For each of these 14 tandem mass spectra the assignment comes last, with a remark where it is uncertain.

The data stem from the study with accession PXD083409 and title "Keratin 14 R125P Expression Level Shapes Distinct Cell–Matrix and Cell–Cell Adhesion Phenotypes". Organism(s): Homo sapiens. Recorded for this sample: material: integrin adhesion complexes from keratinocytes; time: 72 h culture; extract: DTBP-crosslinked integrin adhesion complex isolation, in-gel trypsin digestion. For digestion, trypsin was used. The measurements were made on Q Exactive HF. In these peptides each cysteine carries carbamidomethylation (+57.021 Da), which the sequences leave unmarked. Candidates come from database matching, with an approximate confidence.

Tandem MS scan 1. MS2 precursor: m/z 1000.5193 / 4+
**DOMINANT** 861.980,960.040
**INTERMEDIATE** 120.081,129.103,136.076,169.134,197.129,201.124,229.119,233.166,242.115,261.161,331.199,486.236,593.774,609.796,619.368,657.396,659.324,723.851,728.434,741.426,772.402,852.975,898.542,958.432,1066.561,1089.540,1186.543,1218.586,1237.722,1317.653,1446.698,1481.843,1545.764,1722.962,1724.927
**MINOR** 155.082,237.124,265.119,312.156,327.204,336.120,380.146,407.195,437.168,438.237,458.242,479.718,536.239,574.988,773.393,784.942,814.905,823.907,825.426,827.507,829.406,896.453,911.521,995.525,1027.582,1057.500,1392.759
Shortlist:
  FLPREEGPYEVEVTYDGVPVPGSPFPLEAVAPTKPSK (almost certain)
Mods: none
Precursor error: +3.2 ppm
Residues the ladder does not order: F1-L2, P3-E6, G7-Y9, Y15-V18, P21-G22, P24-F25, P26-L27, P32-K34, P35-K37
Peak identities: 120.081 immonium F; 129.103 y1-H2O; 136.076 immonium Y; 155.082 internal-GP; 169.134 internal-VP-CO; 197.129 internal-VP; 201.124 internal-VT; 229.119 internal-EV; 233.166 a2; 237.124 internal-TY-CO; 242.115 internal-PGS; 261.161 b2; 265.119 internal-TY; 327.204 internal-PTK; 331.199 y3; 336.120 internal-YDG; 380.146 internal-TYD; 437.168 internal-TYDG; 438.237 internal-PVPGS; 486.236 internal-PGSPF; 574.988 y17+++; 609.796 b10++; 619.368 y12++; 657.396 y6; 659.324 b11++; 723.851 b12++; 728.434 y7; 741.426 y14++; 772.402 b6; 773.393 b13++; 784.942 y15++; 814.905 b14-H2O++; 823.907 b14++; 827.507 y8; 852.975 y17-H2O++; 861.980 y17++; 898.542 y9; 911.521 y18++; 960.040 y19++; 1027.582 y10; 1089.540 b9; 1218.586 b10; 1237.722 y12; 1317.653 b11; 1446.698 b12; 1481.843 y14; 1545.764 b13; 1722.962 y17

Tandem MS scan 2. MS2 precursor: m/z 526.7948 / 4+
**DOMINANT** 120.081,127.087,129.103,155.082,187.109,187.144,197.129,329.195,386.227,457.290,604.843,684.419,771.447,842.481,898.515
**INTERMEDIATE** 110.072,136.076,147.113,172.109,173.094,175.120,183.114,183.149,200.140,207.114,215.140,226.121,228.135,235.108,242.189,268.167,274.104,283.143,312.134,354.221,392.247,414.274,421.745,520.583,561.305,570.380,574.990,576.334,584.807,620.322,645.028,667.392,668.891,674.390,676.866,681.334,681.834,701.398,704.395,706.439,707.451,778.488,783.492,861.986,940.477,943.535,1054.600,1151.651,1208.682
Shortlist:
  GPQVSGELKGPGVDVNLKGPR (almost certain)
Mods: none
Precursor error: +3.1 ppm
Residues the ladder does not order: G1-P2, S5-L8, G12-V13, G19-P20
Peak identities: 127.087 a2; 155.082 b2; 175.120 y1; 274.104 internal-SGE; 283.143 b3; 329.195 y3; 392.247 y7++; 457.290 y4; 570.380 y5; 574.990 y17+++; 576.334 y11++; 604.843 y12++; 667.392 y6-NH3; 668.891 y13++; 684.419 y6; 783.492 y7; 861.986 y17++; 898.515 y8; 1054.600 y10; 1151.651 y11; 1208.682 y12

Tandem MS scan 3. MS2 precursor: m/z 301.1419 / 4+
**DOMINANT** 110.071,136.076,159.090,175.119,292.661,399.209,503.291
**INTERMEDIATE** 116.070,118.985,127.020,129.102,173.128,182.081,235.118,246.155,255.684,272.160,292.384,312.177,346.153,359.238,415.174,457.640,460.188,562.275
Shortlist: unidentified

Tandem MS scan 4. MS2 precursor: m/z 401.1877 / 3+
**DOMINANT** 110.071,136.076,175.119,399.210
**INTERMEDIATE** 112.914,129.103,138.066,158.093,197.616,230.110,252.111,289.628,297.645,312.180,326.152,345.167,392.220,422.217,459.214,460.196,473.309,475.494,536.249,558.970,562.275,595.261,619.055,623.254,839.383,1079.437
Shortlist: unidentified

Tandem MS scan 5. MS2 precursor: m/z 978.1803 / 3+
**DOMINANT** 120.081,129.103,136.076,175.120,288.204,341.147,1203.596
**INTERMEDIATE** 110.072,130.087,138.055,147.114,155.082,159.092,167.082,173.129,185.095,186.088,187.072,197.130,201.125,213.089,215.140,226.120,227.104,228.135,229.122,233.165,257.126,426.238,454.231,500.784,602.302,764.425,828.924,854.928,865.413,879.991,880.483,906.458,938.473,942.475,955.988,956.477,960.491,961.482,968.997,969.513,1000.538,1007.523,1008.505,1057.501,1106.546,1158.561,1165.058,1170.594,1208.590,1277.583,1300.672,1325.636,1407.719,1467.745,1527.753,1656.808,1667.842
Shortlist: not identified

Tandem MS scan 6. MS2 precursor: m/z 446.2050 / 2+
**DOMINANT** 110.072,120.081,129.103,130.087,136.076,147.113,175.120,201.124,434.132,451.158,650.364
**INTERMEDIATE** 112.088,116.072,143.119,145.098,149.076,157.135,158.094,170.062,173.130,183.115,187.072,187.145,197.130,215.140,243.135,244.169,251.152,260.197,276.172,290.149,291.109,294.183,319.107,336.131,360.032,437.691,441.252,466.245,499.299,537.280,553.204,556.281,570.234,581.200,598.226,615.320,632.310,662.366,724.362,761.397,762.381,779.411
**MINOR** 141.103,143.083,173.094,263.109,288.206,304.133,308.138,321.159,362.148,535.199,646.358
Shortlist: no confident match

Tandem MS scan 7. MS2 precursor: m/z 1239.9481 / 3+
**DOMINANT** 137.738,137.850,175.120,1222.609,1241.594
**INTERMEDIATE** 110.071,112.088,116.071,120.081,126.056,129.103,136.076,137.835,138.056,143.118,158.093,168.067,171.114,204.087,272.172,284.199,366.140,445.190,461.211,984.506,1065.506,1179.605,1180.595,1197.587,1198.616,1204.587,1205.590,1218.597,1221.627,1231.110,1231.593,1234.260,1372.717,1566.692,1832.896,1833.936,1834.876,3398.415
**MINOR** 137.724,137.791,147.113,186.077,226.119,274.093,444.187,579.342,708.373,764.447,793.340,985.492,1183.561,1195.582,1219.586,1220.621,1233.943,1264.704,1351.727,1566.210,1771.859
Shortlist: no reliable match

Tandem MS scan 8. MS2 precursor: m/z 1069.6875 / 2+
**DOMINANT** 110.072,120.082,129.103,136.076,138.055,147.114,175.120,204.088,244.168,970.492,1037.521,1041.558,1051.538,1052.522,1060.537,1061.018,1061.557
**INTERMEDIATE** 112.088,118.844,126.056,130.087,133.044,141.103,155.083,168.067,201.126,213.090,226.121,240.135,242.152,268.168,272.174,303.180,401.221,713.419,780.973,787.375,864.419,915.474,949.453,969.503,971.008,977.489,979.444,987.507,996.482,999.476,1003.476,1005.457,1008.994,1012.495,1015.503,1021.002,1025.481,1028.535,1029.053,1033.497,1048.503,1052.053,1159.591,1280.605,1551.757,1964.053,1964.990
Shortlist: unidentified

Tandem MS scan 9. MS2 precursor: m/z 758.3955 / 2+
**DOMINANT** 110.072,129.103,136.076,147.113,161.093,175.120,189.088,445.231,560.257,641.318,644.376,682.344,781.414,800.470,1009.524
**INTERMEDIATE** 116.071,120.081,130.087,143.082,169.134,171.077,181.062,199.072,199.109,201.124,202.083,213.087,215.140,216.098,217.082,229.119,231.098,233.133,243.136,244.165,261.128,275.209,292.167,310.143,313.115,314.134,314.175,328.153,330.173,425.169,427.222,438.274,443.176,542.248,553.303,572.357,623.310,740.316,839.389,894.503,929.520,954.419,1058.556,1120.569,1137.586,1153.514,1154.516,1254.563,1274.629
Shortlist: no reliable match

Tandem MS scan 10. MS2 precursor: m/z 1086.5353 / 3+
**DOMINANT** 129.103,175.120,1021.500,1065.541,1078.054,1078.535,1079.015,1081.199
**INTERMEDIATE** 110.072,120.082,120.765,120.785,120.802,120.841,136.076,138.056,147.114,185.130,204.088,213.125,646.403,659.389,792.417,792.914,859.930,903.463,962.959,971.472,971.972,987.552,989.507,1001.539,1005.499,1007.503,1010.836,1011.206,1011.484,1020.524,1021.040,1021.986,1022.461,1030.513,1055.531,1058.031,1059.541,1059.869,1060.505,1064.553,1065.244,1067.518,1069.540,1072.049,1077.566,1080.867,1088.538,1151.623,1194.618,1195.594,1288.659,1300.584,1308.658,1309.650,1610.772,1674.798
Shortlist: no reliable match

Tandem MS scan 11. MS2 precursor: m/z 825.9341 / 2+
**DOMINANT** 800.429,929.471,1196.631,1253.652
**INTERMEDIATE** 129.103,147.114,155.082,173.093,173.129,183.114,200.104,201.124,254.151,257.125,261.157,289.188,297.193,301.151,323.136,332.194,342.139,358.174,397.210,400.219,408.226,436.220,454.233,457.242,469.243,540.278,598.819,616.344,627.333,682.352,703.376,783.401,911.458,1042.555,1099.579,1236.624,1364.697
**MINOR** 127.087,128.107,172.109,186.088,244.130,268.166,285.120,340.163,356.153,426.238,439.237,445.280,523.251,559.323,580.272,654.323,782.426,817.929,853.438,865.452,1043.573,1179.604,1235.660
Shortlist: unassigned

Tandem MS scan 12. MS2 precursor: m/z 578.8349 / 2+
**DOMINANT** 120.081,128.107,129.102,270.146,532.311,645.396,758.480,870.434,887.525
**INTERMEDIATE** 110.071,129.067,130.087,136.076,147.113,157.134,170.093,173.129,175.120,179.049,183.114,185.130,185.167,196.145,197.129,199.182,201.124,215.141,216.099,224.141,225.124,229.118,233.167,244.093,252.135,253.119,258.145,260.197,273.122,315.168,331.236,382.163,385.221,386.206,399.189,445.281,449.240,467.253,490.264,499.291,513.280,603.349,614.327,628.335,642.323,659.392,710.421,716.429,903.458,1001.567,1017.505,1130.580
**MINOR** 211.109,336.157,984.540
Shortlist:
  [-17.0265]-QSSILRRWK (about even)
Peak identities: 129.102 y1-H2O; 130.087 y1-NH3; 147.113 y1; 382.163 b4-NH3; 399.189 b4; 645.396 y4; 758.480 y5

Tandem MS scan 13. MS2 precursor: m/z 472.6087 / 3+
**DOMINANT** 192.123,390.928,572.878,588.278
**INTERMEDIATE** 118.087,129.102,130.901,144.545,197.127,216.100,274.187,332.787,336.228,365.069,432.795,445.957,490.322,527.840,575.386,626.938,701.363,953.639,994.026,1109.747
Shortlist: unknown

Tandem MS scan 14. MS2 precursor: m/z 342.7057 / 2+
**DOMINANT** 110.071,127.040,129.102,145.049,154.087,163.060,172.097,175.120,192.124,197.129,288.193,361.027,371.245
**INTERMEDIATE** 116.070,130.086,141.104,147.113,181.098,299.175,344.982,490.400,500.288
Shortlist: no confident match